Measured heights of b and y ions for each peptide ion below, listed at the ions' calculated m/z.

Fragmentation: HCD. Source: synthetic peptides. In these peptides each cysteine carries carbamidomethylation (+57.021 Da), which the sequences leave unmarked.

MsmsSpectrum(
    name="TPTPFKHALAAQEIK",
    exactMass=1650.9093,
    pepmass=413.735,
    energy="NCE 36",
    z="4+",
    mz=[147.113,199.108,260.197,300.155,370.221,389.239,397.208,405.219,440.737,485.277,490.780,497.279,517.298,532.798,588.335,628.362,659.372,672.372,772.456,843.493,880.468,980.552],
    ab=[100,94,68,17,3,17,6,5,11,4,4,8,14,4,21,3,23,3,7,9,3,8],
    assignment=["y1","b2","y2","b3","y10^3","y3","b4","b7^2","b8^2","y13^3","y9^2","b9^2","y4","b10^2","y5","y11^2","y6","b6","y7","y8","b8","y9"]
)

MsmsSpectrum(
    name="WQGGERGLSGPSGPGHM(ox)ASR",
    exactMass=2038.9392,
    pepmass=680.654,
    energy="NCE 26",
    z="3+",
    mz=[315.145,386.182,414.693,506.735,535.246,674.304,771.357,863.408,927.437,1028.491],
    ab=[22,17,11,11,6,6,11,100,17,6],
    assignment=["b2","y7^2","y8^2","y10^2","y11^2","y6","y7","y18^2","y19^2","b10"]
)

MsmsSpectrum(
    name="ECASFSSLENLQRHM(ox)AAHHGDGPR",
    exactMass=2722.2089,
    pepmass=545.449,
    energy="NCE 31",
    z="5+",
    mz=[175.119,272.172,290.081,319.654,329.193,361.118,388.183,423.702,444.220,448.150,453.215,459.220,495.901,501.242,532.738,533.595,571.610,595.218,601.268,602.935,614.624,638.300,652.319,679.318,681.329,710.340,743.347,759.363,769.282,775.359,788.373,799.889,846.397,856.911,917.434,921.432],
    ab=[13,5,14,46,93,4,12,2,5,8,7,6,19,45,10,15,57,4,7,4,94,26,42,6,68,100,11,23,4,13,11,4,6,4,8,5],
    assignment=["y1","y2","b2","y6^2","y3","b3","y7^2","y8^2","y4","b4","y12^3","y9^2","y13^3","y5","y10^2","y14^3","y15^3","b5","y11^2","b15^3","y16^3","y6","y17^3","y12^2","y18^3","y19^3","y13^2","y20^3","b7","y7","y21^3","y14^2","y8","y15^2","y9","y16^2"]
)

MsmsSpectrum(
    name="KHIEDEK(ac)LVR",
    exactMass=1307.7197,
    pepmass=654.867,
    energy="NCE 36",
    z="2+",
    mz=[175.119,266.161,274.187,379.245,387.271,557.377,590.820,686.420,801.446,922.463,930.489,1043.573,1180.632],
    ab=[18,13,2,7,2,9,44,28,19,2,78,100,14],
    assignment=["y1","b2","y2","b3","y3","y4","y9^2","y5","y6","b7","y7","y8","y9"]
)

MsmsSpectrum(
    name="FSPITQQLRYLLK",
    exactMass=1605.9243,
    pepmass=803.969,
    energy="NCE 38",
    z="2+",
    mz=[147.113,235.108,260.197,332.160,373.281,445.245,531.327,536.344,581.851,638.393,686.919,692.445,730.435,805.529,933.588,1061.647,1071.595,1162.694,1234.658,1275.778,1347.742,1372.831,1459.863,1460.826],
    ab=[32,11,24,3,3,2,1,6,13,4,32,16,8,16,30,37,5,100,4,21,6,31,2,3],
    assignment=["y1","b2","y2","b3","y3","b4","y8^2","y4","y9^2","y10^2","y11^2","y5","y12^2","y6","y7","y8","b9","y9","b10","y10","b11","y11","y12","b12"]
)

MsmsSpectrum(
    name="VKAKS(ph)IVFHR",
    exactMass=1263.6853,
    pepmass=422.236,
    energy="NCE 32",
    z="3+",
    mz=[156.593,175.119,228.171,230.127,279.661,299.208,312.178,427.303,459.246,519.268,558.315,583.316,671.399,707.385,838.397],
    ab=[4,43,9,13,6,5,27,11,100,6,43,7,35,3,3],
    assignment=["y2^2","y1","b2","y3^2","y4^2","b3","y2","b4","y3","y8^2","y4","y9^2","y5","b6","y6"]
)

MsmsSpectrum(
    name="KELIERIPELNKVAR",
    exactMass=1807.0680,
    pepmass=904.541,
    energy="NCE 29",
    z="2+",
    mz=[175.119,246.156,258.145,371.229,473.319,484.313,587.362,598.367,613.356,668.385,700.446,732.433,769.457,775.972,781.967,817.485,840.494,882.541,926.542,1039.626,1108.636,1221.720,1335.763],
    ab=[34,6,3,6,5,4,3,35,6,4,27,15,15,100,16,11,7,16,52,20,20,3,5],
    assignment=["y1","y2","b2","b3","y4","b4","y5","y10^2","b5","b11^2","y6","b12^2","b6","y13^2","b13^2","b14^2","y14^2","b7","y8","y9","b9","b10","b11"]
)

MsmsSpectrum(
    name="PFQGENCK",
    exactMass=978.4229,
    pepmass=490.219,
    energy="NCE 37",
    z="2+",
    mz=[147.113,245.128,307.143,421.186,607.250,735.309,882.377],
    ab=[76,56,70,74,100,16,60],
    assignment=["y1","b2","y2","y3","y5","y6","y7"]
)

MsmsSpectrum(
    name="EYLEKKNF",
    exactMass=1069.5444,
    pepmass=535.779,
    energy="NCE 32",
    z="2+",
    mz=[166.086,280.129,293.113,389.727,408.224,453.240,471.258,536.319,665.362,778.446],
    ab=[46,14,44,32,28,18,23,100,45,55],
    assignment=["y1","y2","b2","y6^2","y3","b7^2","y7^2","y4","y5","y6"]
)

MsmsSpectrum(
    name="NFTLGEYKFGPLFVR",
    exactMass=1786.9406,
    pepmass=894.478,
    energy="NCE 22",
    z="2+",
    mz=[175.119,262.119,363.166,631.393,656.856,662.314,688.414,713.398,763.922,825.378,835.482,837.456,953.473,963.577,1100.541,1126.641,1157.563,1312.705],
    ab=[26,20,19,20,39,26,100,46,77,16,88,13,24,55,52,68,19,24],
    assignment=["y1","b2","b3","y5","y11^2","b6","y6","y12^2","y13^2","b7","y7","y14^2","b8","y8","b9","y9","b10","y11"]
)

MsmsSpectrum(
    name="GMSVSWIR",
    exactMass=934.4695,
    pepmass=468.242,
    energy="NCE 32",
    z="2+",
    mz=[175.119,189.069,276.101,281.161,288.203,474.282,561.314,660.383,747.415],
    ab=[15,27,15,1,8,16,98,25,100],
    assignment=["y1","b2","b3","y4^2","y2","y3","y4","y5","y6"]
)

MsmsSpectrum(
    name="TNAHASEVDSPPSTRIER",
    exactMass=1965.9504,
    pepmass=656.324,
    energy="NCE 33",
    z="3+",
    mz=[175.119,216.098,287.135,424.194,478.270,495.231,521.786,579.299,628.833,693.355,711.306,736.871,772.389,810.374,832.405,840.919,858.479,876.437,896.927,925.401,1042.564],
    ab=[15,19,5,15,13,11,100,4,13,10,4,63,84,3,4,23,3,16,2,7,3],
    assignment=["y1","b2","b3","b4","y8^2","b5","y9^2","y10^2","y11^2","y12^2","b7","y13^2","y14^2","b8","b16^2","y15^2","y7","y16^2","b17^2","b9","y9"]
)

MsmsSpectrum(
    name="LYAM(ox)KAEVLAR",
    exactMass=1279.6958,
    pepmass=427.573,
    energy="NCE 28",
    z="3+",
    mz=[175.119,246.156,277.155,348.192,359.240,393.745,458.309,467.263,502.781,584.313,587.351,658.388,786.483,823.402,933.519],
    ab=[6,7,10,2,14,16,14,26,100,67,23,41,31,2,2],
    assignment=["y1","y2","b2","b3","y3","y7^2","y4","y8^2","y9^2","y10^2","y5","y6","y7","b7","y8"]
)